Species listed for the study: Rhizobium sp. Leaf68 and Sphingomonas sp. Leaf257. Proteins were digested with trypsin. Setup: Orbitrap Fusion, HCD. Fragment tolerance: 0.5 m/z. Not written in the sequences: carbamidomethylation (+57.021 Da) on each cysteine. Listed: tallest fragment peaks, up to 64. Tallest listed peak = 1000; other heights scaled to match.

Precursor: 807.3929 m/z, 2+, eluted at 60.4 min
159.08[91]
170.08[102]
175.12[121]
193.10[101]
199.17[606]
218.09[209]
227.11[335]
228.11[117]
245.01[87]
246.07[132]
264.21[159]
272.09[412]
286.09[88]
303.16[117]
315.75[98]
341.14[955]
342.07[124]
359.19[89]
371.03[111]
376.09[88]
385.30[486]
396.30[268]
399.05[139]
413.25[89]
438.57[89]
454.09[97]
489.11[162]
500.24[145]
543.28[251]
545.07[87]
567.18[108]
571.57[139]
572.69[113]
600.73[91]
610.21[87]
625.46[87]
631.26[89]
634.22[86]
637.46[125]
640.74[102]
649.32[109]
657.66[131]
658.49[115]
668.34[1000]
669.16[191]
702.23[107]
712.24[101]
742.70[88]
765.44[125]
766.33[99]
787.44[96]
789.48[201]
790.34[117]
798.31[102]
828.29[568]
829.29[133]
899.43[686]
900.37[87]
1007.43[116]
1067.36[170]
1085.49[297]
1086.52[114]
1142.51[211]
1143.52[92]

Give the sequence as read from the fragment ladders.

Converting the precursor at m/z 807.3929 (2+) to neutral mass gives 1612.771 Da.

y ions: C-terminus first, starting mass water plus a proton (19.018):
y1 175.12: +156.10 = R
y2 272.09: +96.97 = P
y3 385.30: +113.21 = L/I
y4 500.24: +114.94 = D
y6 668.34: +168.10 = perhaps A + P (order unknown)
y7 828.29: +159.95 = C(+57.02)
y8 899.43: +71.14 = A
y? 1085.49: +186.06 = perhaps W, or A + D, or E + G, or S + V (order unknown)
y? 1142.51: +57.02 = G
Going from the last y ion to the whole peptide (MH+): 471.27 = a gap, left open

b ions in order from the N-terminus, measured from a proton (1.007):
b2 227.11: +226.10 = perhaps E + P, or L/I + L/I (order unknown)
b3 341.14: +114.03 = N

The complement of y 1142.51 lies 131.14 from b 341.14: M

Sequence with mass gaps: [226.10]NMG[186.06]AC[168.10]DLPR. I and L are not distinguished.

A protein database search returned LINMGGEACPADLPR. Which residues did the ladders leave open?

The gap of 226.10 is LI, calculated 226.168.
The gap of 186.06 is GE, calculated 186.064.
The gap of 168.10 is PA, calculated 168.090.
Total: 1612.770 Da calculated, 1612.771 Da from the precursor.

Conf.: almost certain, 99%
Fragment ions: [(175.12, "y1"), (199.17, "a2"), (227.11, "b2"), (272.09, "y2"), (341.14, "b3"), (385.30, "y3"), (500.24, "y4"), (543.28, "y10++"), (637.46, "y12++"), (668.34, "y6"), (669.16, "y6 13C"), (798.31, "precursor-H2O++"), (828.29, "y7"), (829.29, "y7 13C"), (899.43, "y8"), (900.37, "y8 13C"), (1085.49, "y10"), (1086.52, "y10 13C"), (1142.51, "y11"), (1143.52, "y11 13C")]